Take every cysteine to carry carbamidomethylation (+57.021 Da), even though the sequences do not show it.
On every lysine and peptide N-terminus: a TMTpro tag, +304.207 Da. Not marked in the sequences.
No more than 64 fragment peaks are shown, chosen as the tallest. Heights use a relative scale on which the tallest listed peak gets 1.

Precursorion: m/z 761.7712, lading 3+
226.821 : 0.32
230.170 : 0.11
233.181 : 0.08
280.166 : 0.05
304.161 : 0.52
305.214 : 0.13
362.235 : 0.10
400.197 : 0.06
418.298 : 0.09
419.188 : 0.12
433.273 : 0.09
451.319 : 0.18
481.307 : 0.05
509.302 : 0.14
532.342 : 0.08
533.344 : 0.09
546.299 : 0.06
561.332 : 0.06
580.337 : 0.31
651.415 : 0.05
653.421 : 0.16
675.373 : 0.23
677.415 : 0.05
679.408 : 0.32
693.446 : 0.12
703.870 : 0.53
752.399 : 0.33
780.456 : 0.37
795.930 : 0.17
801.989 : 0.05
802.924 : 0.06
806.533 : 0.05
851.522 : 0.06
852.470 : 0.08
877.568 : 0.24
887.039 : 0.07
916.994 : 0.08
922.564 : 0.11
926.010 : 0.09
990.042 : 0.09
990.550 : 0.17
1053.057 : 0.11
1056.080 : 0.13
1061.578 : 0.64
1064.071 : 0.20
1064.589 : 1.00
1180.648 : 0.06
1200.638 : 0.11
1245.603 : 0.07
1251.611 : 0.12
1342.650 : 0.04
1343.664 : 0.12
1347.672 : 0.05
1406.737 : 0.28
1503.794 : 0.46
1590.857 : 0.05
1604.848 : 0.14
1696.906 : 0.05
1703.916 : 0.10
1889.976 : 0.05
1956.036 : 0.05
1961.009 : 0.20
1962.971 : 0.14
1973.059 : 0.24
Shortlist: {"QGANPYRVTDALIEK": "high"}
PTMs: only the fixed ones | Precursor mass error: +1.7 ppm | Matched intensity: 23% | Bonds covered: 9 of 14 | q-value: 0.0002 | Protein: Elongation factor G 2 (fusA2, Q6MP77) | Position in protein: 143-157 | Precursor neutral mass: 2282.292 Da
Explained peaks:
226.821 : 0.32 ?
230.170 : 0.11 ?
233.181 : 0.08 ?
280.166 : 0.05 ?
304.161 : 0.52 ?
305.214 : 0.13 intact tag
362.235 : 0.10 ?
400.197 : 0.06 ?
418.298 : 0.09 ?
419.188 : 0.12 ?
433.273 : 0.09 b1
451.319 : 0.18 y1
481.307 : 0.05 ?
509.302 : 0.14 ?
532.342 : 0.08 ?
533.344 : 0.09 ?
546.299 : 0.06 b7²⁺
561.332 : 0.06 b3
580.337 : 0.31 ?
651.415 : 0.05 ?
653.421 : 0.16 ?
675.373 : 0.23 b4
677.415 : 0.05 ?
679.408 : 0.32 ?
693.446 : 0.12 y3
703.870 : 0.53 b10²⁺
752.399 : 0.33 ?
780.456 : 0.37 ?
795.930 : 0.17 b12²⁺
801.989 : 0.05 ?
802.924 : 0.06 ?
806.533 : 0.05 y4
851.522 : 0.06 ?
852.470 : 0.08 b13²⁺
877.568 : 0.24 y5
887.039 : 0.07 ?
916.994 : 0.08 b14²⁺
922.564 : 0.11 ?
926.010 : 0.09 y14²⁺
990.042 : 0.09 ?
990.550 : 0.17 ?
1053.057 : 0.11 ?
1056.080 : 0.13 ?
1061.578 : 0.64 ?
1064.071 : 0.20 ?
1064.589 : 1.00 ?
1180.648 : 0.06 ?
1200.638 : 0.11 ?
1245.603 : 0.07 ?
1251.611 : 0.12 ?
1342.650 : 0.04 ?
1343.664 : 0.12 ?
1347.672 : 0.05 ?
1406.737 : 0.28 b10
1503.794 : 0.46 ?
1590.857 : 0.05 b12
1604.848 : 0.14 ?
1696.906 : 0.05 ?
1703.916 : 0.10 ?
1889.976 : 0.05 ?
1956.036 : 0.05 ?
1961.009 : 0.20 ?
1962.971 : 0.14 ?
1973.059 : 0.24 ?
Apparently also in the isolation window: GFAVTPPELTKDDER/3 at m/z 761.75, with 304.16 y2, 419.19 y3, 509.30 b2, 580.34 b3, 679.41 b4, 780.46 b5, 1180.65 y7, 1503.79 y10, 1604.85 y11, 1703.92 y12

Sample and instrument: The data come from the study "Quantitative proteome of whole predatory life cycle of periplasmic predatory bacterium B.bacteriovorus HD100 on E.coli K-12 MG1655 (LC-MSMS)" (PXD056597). The analysed material came from Bdellovibrio bacteriovorus HD100. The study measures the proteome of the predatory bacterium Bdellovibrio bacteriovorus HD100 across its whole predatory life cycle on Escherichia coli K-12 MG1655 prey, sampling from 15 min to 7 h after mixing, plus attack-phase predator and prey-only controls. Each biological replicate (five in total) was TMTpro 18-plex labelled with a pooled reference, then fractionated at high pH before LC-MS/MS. The sample: strain: HD100 and K-12 MG1655; material: cell pellet; genotype: wild type; medium: Ca/HEPES buffer. Digested with trypsin. The mass spectrometer used for acquisition was Orbitrap Fusion Lumos.